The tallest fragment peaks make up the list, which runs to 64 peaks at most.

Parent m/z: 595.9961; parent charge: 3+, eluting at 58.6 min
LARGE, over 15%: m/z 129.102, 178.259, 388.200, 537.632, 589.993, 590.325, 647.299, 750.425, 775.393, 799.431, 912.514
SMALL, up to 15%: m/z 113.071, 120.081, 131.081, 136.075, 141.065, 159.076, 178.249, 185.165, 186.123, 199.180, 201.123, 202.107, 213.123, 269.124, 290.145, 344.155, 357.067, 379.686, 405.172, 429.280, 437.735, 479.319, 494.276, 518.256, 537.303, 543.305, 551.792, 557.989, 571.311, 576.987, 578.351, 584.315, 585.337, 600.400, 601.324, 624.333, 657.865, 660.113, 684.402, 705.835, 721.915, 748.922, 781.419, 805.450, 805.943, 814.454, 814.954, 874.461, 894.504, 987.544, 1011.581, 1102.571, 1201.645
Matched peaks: 290.145: y2, 405.172: y3, 518.256: y4, 647.299: y5, 775.393: y6, 388.200: y6++, 874.461: y7, 437.735: y7++, 987.544: y8, 494.276: y8++, 1102.571: y9, 551.792: y9++, 1201.645: y10, 601.324: y10++, 657.865: y11++, 721.915: y12++, 750.425: y13++, 814.454: y14++, 543.305: y14+++, 576.987: y15+++, 159.076: b2, 344.155: b4, 585.337: b6, 684.402: b7, 799.431: b8, 912.514: b9, 1011.581: b10, 748.922: b14++, 379.686: y6-NH3++, 805.450: y14-H2O++, 805.943: y14-NH3++, 141.065: b2-H2O, 269.124: b3-H2O, 781.419: b8-H2O, 894.504: b9-H2O, 131.081: a2, 589.993: prec-H2O+++, 590.325: prec-NH3+++, 186.123: internal GK, 814.954: y14++ 13C
Best candidate: GTQGKIVDLVKELDRD
Conf.: high, 99%
Formula: C76H132N22O27
Calculated monoisotopic mass: 1784.9632 Da
Precursor mass error: +1.8 ppm
Share of listed intensity explained: 65%
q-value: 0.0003
Measured neutral mass: 1784.966 Da

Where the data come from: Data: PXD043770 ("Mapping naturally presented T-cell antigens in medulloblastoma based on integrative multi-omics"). organism=Homo sapiens. Conditions of this sample: material: brain tumor tissue; clinical group: medulloblastoma; extract: HLA class II immunoprecipitation (Tü39 and L243). Sample preparation did not include digestion with a protease. The measurements used Orbitrap Fusion Lumos as the mass spectrometer and HCD for fragmentation.